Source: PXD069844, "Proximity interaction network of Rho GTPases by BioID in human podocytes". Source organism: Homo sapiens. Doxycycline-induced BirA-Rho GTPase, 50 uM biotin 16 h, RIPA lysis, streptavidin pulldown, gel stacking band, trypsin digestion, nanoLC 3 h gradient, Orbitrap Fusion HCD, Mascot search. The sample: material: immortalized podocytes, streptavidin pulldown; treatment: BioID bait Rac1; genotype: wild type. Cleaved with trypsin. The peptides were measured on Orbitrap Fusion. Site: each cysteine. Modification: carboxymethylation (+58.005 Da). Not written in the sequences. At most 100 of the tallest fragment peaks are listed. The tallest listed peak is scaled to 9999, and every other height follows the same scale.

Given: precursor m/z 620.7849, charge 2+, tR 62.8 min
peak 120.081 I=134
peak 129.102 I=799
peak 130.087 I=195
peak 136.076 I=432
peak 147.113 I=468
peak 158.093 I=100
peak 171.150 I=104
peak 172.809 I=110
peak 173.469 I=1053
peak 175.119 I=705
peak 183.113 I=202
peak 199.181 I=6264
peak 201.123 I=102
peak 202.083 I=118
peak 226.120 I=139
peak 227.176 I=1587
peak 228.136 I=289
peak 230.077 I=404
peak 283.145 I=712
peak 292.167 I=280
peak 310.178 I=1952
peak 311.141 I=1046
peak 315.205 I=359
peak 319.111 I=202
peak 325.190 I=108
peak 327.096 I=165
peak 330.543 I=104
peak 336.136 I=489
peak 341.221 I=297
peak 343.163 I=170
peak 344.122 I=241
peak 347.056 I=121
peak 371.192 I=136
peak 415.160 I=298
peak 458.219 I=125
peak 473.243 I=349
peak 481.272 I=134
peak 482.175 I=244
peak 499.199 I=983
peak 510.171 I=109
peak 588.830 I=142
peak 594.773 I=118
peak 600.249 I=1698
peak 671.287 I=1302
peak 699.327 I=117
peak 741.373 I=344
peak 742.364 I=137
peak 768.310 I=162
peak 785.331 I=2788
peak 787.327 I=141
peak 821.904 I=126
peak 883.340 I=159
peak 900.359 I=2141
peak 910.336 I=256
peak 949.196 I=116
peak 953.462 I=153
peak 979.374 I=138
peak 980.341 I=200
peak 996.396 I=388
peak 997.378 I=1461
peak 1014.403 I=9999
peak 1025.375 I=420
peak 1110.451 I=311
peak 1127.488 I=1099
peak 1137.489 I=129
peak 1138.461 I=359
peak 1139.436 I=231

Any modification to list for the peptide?
No, none.

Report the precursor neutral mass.
1239.555 Da, found by subtracting 1.00728 from the m/z and multiplying the difference by 2.

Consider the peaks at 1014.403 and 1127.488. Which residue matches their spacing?
Observed 113.085, residue mass 113.084, matched to leucine or isoleucine (L/I).

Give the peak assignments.
175.12 [y1+ +R], 336.14 [y2+ +C], 499.20 [y3+ +Y], 600.25 [y4+ +T], 671.29 [y5+ +A], 785.33 [y6+ +N], 900.36 [y7+ +D], 1014.40 [y8+ +N], 1127.49 [y9+ +I], 227.18 [b2+ +II], 341.22 [b3+ +N], 158.09 [y1-NH3+], 319.11 [y2-NH3+], 482.18 [y3-NH3+], 768.31 [y6-NH3+], 996.40 [y8-H2O+], 997.38 [y8-NH3+], 1110.45 [y9-NH3+], 199.18 [a2+], 202.08 [internal ND-CO], 228.14 [internal IN], 230.08 [internal ND], 343.16 [internal IND], 344.12 [internal NDN], 415.16 [internal NDNA], 136.08 [imm. Y]

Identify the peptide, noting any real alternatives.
{"IINDNATYCR": "99%"}